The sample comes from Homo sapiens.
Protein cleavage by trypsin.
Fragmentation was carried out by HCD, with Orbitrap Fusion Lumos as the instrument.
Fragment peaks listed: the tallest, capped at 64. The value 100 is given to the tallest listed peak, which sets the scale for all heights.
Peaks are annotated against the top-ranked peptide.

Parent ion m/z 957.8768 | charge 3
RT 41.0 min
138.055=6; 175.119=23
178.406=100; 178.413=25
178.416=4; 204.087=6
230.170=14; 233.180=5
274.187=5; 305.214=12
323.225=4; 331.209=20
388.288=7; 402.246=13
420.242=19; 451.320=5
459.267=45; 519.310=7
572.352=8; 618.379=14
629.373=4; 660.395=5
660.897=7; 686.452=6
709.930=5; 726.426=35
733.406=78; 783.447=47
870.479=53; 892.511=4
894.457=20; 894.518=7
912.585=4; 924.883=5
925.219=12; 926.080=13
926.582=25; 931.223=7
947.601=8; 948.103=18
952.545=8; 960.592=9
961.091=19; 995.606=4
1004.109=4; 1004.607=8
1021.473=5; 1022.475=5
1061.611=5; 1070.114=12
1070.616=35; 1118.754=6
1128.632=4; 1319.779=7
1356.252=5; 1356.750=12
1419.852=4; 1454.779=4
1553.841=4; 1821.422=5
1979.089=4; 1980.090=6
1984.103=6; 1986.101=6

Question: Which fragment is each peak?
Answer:
y1	175.119
y2	274.187
y3	331.209
y4	402.246
y5	459.267
y6	572.352
y7	629.373
y8	726.426
y9	783.447
y10	870.479
y11	1021.473
y16++	1070.114
b1	420.242
b2	519.310
b3	618.379
b4	733.406
b7	1319.779
b7++	660.395
b8++	709.930
b9++	926.080
internal-PGK(tmtpro)V	686.452
internal-PGK(tmtpro)VK(tmtpro)	1118.754
intact tag	305.214
b7++ iso1	660.897
b9++ iso1	926.582
y11 iso1	1022.475

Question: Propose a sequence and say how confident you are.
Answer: (tmtpro)-DVVDPGK(tmtpro)VK(tmtpro)C(triox)SGPGLGAGVR
Chance of being right: 0.90

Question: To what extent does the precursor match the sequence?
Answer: Compared with the calculated m/z (957.8775), the error amounts to -0.7 ppm.